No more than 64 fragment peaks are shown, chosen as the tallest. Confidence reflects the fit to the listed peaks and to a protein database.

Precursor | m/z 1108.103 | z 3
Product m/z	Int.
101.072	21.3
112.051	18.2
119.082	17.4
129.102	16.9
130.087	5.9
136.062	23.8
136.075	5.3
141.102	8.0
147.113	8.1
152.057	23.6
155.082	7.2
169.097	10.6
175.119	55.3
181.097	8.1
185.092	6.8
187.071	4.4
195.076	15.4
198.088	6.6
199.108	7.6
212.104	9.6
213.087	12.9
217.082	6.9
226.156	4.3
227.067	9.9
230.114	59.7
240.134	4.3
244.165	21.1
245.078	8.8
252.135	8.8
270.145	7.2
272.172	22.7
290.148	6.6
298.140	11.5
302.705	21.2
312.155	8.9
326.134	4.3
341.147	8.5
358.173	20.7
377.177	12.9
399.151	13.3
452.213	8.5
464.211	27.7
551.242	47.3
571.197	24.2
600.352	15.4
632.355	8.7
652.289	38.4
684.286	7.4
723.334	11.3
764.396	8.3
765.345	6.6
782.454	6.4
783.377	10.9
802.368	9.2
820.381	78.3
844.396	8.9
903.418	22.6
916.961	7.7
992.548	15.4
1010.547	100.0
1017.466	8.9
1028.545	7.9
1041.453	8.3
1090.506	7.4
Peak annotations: y1 +R at 175.119 | y2 +D at 290.148 | y3 +S at 377.177 | y4 +S at 464.211 | y5 +S at 551.242 | y6 +T at 652.289 | y7 +A at 723.334 | y8 +P at 820.381 | b2 +TQ at 230.114 | b3 +Q at 358.173 | b10 at 1041.453 | y8-H2O at 802.368 | y9-H3PO4 at 903.418 | y9-H3PO4++ at 452.213 | y10-H3PO4 at 1017.466 | b2-H2O at 212.104 | b2-NH3 at 213.087 | b3-NH3 at 341.147 | internal PA-CO at 141.102 | internal PA at 169.097 | internal DA at 187.071 | internal ED-CO at 217.082 | internal ED-H2O at 227.067 | internal ED at 245.078 | internal PAT-H2O at 252.135 | internal PAT at 270.145 | internal PDAD at 399.151 | internal PDADGD at 571.197 | imm Q at 101.072
Hits:
1) TQQPDADGDIVLT[+79.9663]DVEDEGENT[+79.9663]PATSSSDR (0.90)
Modified residues: phosphorylation on T13 and phosphorylation on T22
Elemental formula: C126H202N36O65P2
Share of listed intensity explained: 54%
Backbone bonds with an ion: 11 of 29
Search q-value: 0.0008
From protein: Histone-lysine N-methyltransferase, H3 lysine-36 specific (set-2, Q7RZU4)
Residues: 785-814
Taxon: Neurospora crassa
Order taken from the database: T1-Q2, P4-I10, V11-T22

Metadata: Sampled organism(s): Neurospora crassa. The sample: strain: FGSC 2489; genotype: wild type; medium: Vogel's salts, pre-grown on 2% sucrose; treatment: D-xylose; dose: 2 mM; time: 2 minute; extract: IMAC phosphopeptide enrichment. The peptides result from digestion with trypsin. The mass spectrometer was Q Exactive.